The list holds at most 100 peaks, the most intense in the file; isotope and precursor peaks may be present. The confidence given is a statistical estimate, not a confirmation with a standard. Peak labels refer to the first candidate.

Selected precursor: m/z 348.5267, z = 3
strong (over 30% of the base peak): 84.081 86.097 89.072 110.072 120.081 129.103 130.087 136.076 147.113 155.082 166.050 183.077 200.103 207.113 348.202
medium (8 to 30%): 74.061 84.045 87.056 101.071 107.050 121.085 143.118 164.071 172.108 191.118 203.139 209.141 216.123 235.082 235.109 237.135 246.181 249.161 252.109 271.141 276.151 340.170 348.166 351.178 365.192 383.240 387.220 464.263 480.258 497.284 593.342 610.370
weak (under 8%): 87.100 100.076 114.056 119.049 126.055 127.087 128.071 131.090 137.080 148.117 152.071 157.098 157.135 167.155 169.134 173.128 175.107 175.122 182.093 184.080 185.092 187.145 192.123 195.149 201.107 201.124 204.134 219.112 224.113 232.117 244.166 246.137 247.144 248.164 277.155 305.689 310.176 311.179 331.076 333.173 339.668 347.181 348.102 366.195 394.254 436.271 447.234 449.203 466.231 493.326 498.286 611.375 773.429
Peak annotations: nothing assigned
Rank 1: no reliable match

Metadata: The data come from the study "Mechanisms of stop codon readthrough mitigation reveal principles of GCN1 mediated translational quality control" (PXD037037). The study's record names Caenorhabditis elegans and Homo sapiens. The digestion used trypsin. Spectra from Q Exactive HF, fragmentation method HCD.